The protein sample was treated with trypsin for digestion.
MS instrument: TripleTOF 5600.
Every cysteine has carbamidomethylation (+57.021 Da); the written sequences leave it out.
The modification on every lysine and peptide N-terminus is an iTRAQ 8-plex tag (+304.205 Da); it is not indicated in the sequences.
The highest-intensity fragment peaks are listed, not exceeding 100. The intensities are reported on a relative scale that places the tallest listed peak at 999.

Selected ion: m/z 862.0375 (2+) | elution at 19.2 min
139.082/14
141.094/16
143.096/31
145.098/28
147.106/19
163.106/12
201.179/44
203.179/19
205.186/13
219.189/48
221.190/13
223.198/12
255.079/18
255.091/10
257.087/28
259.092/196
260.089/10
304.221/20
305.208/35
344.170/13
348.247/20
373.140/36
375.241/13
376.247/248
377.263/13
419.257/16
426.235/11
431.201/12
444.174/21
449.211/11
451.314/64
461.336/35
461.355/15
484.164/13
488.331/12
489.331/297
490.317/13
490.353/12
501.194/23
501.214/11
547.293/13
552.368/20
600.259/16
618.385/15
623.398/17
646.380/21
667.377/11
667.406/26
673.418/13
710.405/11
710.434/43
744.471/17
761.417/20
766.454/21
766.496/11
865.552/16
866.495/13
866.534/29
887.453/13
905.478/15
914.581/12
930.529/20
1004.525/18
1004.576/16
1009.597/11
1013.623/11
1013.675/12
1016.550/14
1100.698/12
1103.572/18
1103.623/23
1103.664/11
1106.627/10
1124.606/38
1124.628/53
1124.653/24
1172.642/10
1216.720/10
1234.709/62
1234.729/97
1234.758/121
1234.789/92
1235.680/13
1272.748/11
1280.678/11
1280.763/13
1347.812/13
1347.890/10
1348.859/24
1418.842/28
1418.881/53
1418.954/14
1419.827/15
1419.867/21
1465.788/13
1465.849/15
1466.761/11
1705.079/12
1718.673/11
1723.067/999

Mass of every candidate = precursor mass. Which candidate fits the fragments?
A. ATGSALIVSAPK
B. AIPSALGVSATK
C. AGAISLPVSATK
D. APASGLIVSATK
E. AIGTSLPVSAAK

B - AIPSALGVSATK.

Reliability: almost certain, 99%
Peak assignments:
| m/z | ion |
|---|---|
| 451.314 | y1 +K |
| 552.368 | y2 +T |
| 623.398 | y3 +A |
| 710.434 | y4 +S |
| 866.534 | y6 +GV |
| 490.317 | y7^2+ +L |
| 1234.729 | y10 +PSA |
| 1347.812 | y11 +I |
| 376.247 | b1 +A |
| 489.331 | b2 +I |
| 673.418 | b4 +PS |
| 1013.623 | b8 |
| 1272.748 | b11 +SAT |
| 1216.720 | y10-18 |
| 461.336 | a2 |
| 426.235 | PSALG internal |